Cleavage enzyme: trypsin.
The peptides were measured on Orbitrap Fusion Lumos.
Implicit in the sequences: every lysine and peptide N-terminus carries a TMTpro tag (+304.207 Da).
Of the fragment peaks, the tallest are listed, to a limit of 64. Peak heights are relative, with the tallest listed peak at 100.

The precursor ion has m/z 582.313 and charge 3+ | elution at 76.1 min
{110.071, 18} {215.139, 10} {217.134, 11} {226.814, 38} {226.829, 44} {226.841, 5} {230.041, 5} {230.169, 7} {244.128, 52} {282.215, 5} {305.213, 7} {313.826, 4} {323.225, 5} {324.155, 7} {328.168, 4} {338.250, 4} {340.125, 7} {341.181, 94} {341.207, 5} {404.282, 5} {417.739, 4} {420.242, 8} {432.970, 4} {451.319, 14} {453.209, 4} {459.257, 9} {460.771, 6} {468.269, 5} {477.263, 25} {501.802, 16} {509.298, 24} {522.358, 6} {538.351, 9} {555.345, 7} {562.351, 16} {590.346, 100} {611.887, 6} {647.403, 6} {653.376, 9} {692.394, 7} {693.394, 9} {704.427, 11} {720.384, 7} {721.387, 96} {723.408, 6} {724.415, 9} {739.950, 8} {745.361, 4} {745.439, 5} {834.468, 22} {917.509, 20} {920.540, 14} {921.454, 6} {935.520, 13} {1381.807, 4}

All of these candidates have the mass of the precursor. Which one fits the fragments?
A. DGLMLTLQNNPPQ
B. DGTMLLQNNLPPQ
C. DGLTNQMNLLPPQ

Option: A; peptide: DGLMLTLQNNPPQ. How many b and y ions match? 8 for A, 5 for B and 5 for C.

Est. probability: 0.99
Fragment ions:
590.346: b_3
721.387: b_4
341.181: y_3
244.128: y_2
477.263: b_2
834.468: b_5
917.509: b_6-H2O
562.351: a_3
935.520: b_6
215.139: int. LT
459.257: b_2-H2O
693.394: a_4
420.242: b_1
305.213: intact tag
324.155: y_3-NH3